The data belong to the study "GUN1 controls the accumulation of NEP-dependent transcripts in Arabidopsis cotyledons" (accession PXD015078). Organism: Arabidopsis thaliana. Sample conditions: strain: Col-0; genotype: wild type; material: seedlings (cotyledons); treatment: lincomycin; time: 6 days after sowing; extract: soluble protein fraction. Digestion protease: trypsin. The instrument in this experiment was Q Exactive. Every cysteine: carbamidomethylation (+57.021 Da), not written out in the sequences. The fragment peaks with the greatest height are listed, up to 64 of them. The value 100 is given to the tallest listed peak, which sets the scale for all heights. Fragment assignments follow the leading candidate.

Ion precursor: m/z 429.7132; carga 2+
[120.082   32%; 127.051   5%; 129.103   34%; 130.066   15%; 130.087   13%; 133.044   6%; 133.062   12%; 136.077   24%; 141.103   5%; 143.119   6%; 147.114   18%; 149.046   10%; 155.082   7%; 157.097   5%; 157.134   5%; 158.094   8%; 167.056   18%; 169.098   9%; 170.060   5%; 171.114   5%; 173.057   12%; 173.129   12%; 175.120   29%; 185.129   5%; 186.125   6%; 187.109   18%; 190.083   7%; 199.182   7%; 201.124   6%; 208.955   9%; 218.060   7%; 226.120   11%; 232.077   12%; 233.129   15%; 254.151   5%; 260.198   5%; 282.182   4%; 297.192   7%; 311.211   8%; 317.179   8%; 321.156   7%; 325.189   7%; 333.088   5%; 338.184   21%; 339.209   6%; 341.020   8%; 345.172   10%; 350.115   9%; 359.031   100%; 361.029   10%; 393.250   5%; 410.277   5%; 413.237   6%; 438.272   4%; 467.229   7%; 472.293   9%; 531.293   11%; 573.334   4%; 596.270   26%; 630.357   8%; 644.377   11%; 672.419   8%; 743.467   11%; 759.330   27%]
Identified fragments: y1 +N (133.062) | y2 +G (190.083) | y3 +C (350.115) | b2 +VG (157.097) | b3 +P (254.151) | b4 +A (325.189) | b5 +L (438.272) | y2-NH3 (173.057) | y3-NH3 (333.088) | a2 (129.103) | a4 (297.192) | a5 (410.277) | imm C(cam) (133.044)
Candidates, best first:
  VGPALACGN 0.90
Modifications: only the fixed ones; Mass error: +6.2 ppm; Intensity explained: 16%; Backbone bonds with an ion: 7 of 8; Order not shown by the fragments: V1-G2